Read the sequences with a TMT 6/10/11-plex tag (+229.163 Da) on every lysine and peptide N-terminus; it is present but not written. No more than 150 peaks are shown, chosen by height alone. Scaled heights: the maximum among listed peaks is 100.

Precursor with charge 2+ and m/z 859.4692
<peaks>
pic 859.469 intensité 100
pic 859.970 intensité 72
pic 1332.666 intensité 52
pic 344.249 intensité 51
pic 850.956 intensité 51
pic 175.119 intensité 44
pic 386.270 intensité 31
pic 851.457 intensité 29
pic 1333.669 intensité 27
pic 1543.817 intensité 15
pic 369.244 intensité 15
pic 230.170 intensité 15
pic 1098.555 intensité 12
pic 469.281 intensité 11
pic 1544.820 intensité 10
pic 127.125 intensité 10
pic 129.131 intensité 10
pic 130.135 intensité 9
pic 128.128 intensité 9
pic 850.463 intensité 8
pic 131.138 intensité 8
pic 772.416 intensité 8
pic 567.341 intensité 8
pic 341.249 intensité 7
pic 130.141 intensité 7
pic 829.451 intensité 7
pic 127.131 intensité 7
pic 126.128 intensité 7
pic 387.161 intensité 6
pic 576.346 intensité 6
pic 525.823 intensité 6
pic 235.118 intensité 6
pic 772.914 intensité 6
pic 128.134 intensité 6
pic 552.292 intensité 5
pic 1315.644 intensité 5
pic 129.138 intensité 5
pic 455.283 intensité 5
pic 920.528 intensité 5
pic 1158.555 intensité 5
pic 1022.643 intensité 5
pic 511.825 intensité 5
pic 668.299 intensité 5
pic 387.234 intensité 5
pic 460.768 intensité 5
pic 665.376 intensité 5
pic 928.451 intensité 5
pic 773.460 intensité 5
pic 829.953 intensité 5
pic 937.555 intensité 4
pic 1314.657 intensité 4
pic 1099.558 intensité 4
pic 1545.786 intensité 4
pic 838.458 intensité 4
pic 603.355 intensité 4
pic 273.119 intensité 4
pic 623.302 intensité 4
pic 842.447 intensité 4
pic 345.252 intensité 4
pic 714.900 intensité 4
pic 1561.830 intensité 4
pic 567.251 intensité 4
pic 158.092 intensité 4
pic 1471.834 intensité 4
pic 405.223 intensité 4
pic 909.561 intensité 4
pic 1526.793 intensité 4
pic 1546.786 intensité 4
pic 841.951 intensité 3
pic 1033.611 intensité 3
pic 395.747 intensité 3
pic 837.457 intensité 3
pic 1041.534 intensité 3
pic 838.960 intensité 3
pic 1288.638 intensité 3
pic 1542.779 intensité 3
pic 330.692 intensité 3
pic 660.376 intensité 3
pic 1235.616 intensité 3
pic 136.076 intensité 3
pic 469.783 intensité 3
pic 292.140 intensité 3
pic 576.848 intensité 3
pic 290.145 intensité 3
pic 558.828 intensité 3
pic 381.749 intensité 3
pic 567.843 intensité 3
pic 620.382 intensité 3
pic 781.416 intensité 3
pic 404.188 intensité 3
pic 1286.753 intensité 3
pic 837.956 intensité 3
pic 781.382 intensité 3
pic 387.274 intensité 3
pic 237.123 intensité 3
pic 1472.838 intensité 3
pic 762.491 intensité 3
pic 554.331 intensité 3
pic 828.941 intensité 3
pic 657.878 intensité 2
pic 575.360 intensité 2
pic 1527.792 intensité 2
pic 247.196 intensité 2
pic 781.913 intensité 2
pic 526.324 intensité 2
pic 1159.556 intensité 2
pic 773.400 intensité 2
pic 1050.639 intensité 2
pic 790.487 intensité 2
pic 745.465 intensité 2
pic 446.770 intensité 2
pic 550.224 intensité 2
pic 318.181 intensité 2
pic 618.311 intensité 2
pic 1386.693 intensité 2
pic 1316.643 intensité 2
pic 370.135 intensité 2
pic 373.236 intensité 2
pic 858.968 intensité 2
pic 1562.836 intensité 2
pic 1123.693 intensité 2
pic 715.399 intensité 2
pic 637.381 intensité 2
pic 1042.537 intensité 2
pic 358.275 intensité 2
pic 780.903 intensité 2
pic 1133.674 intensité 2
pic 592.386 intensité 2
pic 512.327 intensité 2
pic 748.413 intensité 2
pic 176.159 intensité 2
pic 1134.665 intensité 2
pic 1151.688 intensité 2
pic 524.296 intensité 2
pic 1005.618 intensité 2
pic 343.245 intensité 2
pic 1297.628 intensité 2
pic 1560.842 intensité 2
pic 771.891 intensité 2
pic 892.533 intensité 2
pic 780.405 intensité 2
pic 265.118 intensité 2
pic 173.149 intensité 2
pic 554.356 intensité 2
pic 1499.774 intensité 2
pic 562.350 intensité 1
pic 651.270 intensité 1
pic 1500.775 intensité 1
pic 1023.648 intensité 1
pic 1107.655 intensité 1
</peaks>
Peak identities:
175.119: y1 +R
290.145: y2 +D
404.188: y3 +N
567.251: y4 +Y
668.299: y5 +T
781.382: y6 +I
928.451: y7 +F
1041.534: y8 +L
1098.555: y9 +G
1235.616: y10 +H
618.311: y10++
1332.666: y11 +P
386.270: b1 +R
620.382: b3 +PH
790.487: b5 +GL
937.555: b6 +F
469.281: b6++
1050.639: b7 +I
525.823: b7++
1151.688: b8 +T
576.346: b8++
657.878: b9++ +Y
714.900: b10++ +N
1543.817: b11 +D
772.416: b11++
158.092: y1-NH3
273.119: y2-NH3
387.161: y3-NH3
550.224: y4-NH3
651.270: y5-NH3
1314.657: y11-H2O
1315.644: y11-NH3
603.355: b3-NH3
660.376: b4-NH3
773.460: b5-NH3
920.528: b6-NH3
460.768: b6-NH3++
1033.611: b7-NH3
1133.674: b8-H2O
567.341: b8-H2O++
1526.793: b11-NH3
358.275: a1
592.386: a3
762.491: a5
909.561: a6
1022.643: a7
1123.693: a8
850.463: p-H2O++
850.956: p-NH3++
859.469: p++
235.118: internal PH
237.123: internal TY-CO
265.118: internal TY
292.140: internal PHG
318.181: internal GLF
405.223: internal PHGL
552.292: internal PHGLF
665.376: internal PHGLFI
136.076: imm Y
230.170: whole tag
126.128: reporter
127.125: reporter
127.131: reporter
128.128: reporter
128.134: reporter
129.131: reporter
129.138: reporter
130.135: reporter
130.141: reporter
131.138: reporter
387.274: b1 13C
469.783: b6++ 13C
526.324: b7++ 13C
567.843: b8-H2O++ 13C
576.848: b8++ 13C
715.399: b10++ 13C
772.914: b11++ 13C
851.457: p-NH3++ 13C
859.970: p++ 13C
1023.648: a7 13C
1042.537: y8 13C
1099.558: y9 13C
1316.643: y11-NH3 13C
1333.669: y11 13C
1527.792: b11-NH3 13C
1544.820: b11 13C
Best hit: RPHGLFITYNDR
Match probability: 0.99
PTMs: only the fixed ones | Elemental formula: C75[13C]4H121N22[15N]O20 | Calculated mass: 1716.9263 Da | Error: -1.4 ppm | Matched intensity: 77% | From protein: Malic enzyme (Men-b, E1JIZ4) | Position in protein: 157-168 | Measured neutral mass: 1716.924 Da | Stretches of unproven order: none

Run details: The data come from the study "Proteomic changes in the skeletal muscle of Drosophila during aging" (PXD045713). Sample species: Drosophila melanogaster. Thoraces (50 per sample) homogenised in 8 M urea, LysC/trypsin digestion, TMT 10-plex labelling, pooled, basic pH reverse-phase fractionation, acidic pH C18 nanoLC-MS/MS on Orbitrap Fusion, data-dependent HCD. Sample conditions: run type: fraction series; strain: w1118; material: thorax (skeletal muscle), male; mixed conditions: age 1 week and 8 weeks; fraction: 1. The peptides come from proteins digested with trypsin. The peptide ions were fragmented by HCD; the mass spectrometer was Orbitrap Fusion.